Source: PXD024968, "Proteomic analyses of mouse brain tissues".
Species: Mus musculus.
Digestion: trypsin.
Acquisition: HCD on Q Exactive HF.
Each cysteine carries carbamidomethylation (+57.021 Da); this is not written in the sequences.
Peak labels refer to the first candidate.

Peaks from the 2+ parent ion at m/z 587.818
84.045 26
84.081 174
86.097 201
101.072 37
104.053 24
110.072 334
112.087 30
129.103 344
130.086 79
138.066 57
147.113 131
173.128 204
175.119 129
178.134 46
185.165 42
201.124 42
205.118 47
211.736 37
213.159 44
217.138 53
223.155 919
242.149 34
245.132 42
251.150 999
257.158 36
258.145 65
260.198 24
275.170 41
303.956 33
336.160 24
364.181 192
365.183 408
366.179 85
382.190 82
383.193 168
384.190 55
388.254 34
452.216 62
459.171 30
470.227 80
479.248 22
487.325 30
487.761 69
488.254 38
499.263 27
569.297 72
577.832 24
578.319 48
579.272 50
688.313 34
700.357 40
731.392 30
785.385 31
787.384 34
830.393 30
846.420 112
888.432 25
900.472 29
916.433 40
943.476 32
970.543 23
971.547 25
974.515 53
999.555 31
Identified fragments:
147.113	y1+
275.170	y2+
388.254	y3+
487.325	y4+
731.392	y6+
846.420	y7+
974.515	y8+
487.761	y8++
201.124	b2+
688.313	b6+
787.384	b7+
900.472	b8+
129.103	y1-H2O+
130.086	y1-NH3+
258.145	y2-NH3+
479.248	y8-NH3++
173.128	a2+
84.045	immonium E-H2O
84.081	immonium K-NH3
86.097	immonium L/I
101.072	immonium Q
Putative IDs:
1) SLKDEDVLQK, probability 99%
Modifications: none
Molecular formula: C50H87N13O19
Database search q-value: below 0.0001
Observed mass: 1173.621 Da
Residues whose order the peaks leave open: S1-L2, E5-D6